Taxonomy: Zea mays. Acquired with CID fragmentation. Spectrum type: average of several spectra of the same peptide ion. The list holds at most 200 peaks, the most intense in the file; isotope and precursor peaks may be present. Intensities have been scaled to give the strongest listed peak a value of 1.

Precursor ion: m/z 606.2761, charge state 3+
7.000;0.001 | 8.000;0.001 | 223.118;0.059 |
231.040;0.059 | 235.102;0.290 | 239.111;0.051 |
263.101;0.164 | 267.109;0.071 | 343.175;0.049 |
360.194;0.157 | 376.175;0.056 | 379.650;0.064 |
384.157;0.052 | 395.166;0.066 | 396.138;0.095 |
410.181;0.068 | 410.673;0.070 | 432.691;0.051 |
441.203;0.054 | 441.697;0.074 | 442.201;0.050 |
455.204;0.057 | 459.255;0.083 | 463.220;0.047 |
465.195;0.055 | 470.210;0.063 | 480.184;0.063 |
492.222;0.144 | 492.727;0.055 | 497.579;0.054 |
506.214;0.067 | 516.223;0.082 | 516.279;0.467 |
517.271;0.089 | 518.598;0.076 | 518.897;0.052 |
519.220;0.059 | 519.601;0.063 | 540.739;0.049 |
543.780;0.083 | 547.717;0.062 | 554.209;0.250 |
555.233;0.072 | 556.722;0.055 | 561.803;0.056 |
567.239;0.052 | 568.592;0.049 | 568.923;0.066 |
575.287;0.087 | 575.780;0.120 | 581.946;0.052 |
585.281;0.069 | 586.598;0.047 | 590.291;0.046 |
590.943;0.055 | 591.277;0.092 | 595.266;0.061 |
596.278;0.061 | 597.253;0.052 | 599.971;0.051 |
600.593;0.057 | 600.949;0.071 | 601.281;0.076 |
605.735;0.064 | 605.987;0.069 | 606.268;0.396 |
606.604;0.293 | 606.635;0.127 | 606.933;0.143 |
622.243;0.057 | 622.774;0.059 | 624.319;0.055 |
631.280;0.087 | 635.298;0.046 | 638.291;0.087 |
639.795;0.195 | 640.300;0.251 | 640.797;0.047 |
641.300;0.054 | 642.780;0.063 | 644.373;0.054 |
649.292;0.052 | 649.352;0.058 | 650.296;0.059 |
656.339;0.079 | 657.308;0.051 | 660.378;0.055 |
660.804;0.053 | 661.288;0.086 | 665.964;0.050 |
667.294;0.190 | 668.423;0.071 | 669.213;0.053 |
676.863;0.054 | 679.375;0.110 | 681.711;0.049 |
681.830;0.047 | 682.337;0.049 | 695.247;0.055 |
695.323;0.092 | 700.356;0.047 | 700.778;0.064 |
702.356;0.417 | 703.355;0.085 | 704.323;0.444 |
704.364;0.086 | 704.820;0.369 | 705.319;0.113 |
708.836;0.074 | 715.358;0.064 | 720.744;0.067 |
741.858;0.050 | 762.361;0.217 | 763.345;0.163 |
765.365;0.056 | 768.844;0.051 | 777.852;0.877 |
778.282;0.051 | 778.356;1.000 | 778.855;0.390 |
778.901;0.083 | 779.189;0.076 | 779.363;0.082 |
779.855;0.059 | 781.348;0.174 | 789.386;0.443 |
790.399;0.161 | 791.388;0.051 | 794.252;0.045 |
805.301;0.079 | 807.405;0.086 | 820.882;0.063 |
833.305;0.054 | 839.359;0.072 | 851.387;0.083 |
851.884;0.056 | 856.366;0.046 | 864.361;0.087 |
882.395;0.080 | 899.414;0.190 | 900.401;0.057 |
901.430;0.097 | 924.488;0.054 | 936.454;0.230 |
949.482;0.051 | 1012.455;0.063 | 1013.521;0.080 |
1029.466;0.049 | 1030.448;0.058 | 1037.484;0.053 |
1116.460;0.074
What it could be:
* N[Deamidated]FFEEHLHTDEEIR, 99%
PTMs: deamidation on N1
Residues the ladder does not order: D10-E11, E12-R14
Ion assignments: 235.102 -> a2+, 263.101 -> b2+, 410.181 -> b3+, 441.203 -> y7-H2O++, 441.697 -> y7-NH3++, 442.201 -> y7-NH3++ M+1, 519.220 -> b8-H2O++, 575.287 -> y9++, 575.780 -> y9++ M+1, 600.593 -> prec-NH3+++, 606.268 -> prec+++, 606.604 -> prec+++ M+1, 606.933 -> prec+++ M+2, 631.280 -> y10-NH3++, 639.795 -> y10++, 640.300 -> y10++ M+1, 640.797 -> y10++ M+2, 641.300 -> y10++ M+3, 661.288 -> y5+, 695.323 -> y11-H2O++, 700.778 -> b11++, 704.323 -> y11++, 704.820 -> y11++ M+1, 705.319 -> y11++ M+2, 762.361 -> y6+, 768.844 -> y12-H2O++, 777.852 -> y12++, 778.356 -> y12++ M+1, 778.855 -> y12++ M+2, 779.363 -> y12++ M+3, 805.301 -> b6+, 851.387 -> y13++, 851.884 -> y13++ M+1, 882.395 -> y7-NH3+, 899.414 -> y7+, 900.401 -> b7-H2O+